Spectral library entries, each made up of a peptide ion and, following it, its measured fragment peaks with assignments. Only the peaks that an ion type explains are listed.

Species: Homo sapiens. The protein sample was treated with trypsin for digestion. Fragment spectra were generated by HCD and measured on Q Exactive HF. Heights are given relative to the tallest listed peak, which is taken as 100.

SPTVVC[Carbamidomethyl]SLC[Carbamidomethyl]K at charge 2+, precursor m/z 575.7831
84.081;46 (immonium K-NH3) | 86.097;100 (immonium L/I) | 129.102;92 (y1-H2O) | 130.086;11 (y1-NH3) | 133.043;5 (immonium C(cam)) | 147.113;18 (y1)
157.097;21 (a2) | 185.092;13 (b2) | 268.129;10 (b3-H2O) | 286.137;5 (b3) | 307.143;14 (y2) | 367.198;6 (b4-H2O)
420.228;4 (y3) | 507.262;7 (y4) | 532.266;8 (y9 2+) | 667.288;11 (y5) | 766.356;18 (y6) | 865.429;8 (y7)
966.479;9 (y8)
Estimated confidence: confident

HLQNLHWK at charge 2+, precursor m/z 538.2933
84.045;21 (immonium Q-NH3) | 84.081;52 (immonium K-NH3) | 86.097;70 (immonium L/I) | 87.056;6 (immonium N) | 101.071;15 (immonium Q) | 110.072;100 (immonium H)
129.102;63 (y1-H2O) | 130.086;23 (y1-NH3) | 147.113;26 (y1) | 159.091;20 (immonium W) | 223.155;24 (a2) | 251.150;18 (b2)
333.193;11 (y2) | 372.202;8 (b6 2+) | 470.253;5 (y3) | 493.252;6 (b4) | 606.337;12 (b5) | 697.372;4 (y5)
743.394;8 (b6) | 825.440;4 (y6) | 938.523;5 (y7)
Estimated confidence: confident

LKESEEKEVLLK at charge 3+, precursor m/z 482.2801
102.056;14 (immonium E) | 129.102;100 (y1-H2O) | 130.086;21 (y1-NH3) | 147.113;30 (y1) | 242.186;6 (b2) | 260.197;12 (y2)
373.281;5 (y3) | 472.348;4 (y4) | 537.803;4 (y9 2+) | 593.320;7 (b10 2+) | 593.821;7 (b10 2+ 13C) | 601.391;3 (y5)
602.324;5 (y10 2+) | 666.372;12 (y11 2+)
Estimated confidence: confident